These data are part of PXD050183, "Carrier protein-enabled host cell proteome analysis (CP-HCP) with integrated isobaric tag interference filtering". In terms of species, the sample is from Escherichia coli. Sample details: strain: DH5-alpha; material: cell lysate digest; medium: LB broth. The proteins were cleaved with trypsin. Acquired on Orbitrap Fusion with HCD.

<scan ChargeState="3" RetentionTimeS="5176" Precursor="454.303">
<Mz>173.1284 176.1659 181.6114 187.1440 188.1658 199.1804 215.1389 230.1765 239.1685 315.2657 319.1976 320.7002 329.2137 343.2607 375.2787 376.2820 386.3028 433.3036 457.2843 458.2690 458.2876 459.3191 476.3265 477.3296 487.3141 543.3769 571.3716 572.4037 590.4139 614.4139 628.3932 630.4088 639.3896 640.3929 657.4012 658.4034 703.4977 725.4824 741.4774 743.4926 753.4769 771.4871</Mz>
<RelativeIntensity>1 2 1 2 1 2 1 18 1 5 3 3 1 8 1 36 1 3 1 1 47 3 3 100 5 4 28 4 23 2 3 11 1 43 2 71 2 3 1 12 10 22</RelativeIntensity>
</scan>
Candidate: (tmt)-IDLSLITK(tmt) - 0.99
Modified residues: a TMT 6/10/11-plex tag on the N-terminus and a TMT 6/10/11-plex tag on K8
Formula: C57[13C]8H115N11[15N]2O17
Explained intensity: 87%
Bond coverage: 7 of 7
Taxon: Escherichia coli
Measured neutral mass: 1359.887 Da
Annotated peaks:
- 239.1685: y2^2+
- 315.2657: a1
- 343.2607: b1
- 376.2820: y1
- 458.2876: b2
- 459.3191: y2-H2O
- 477.3296: y2
- 543.3769: a3
- 571.3716: b3
- 572.4037: y3-H2O
- 590.4139: y3
- 630.4088: a4
- 640.3929: b4-H2O
- 658.4034: b4
- 703.4977: y4
- 743.4926: a5
- 753.4769: b5-H2O
- 771.4871: b5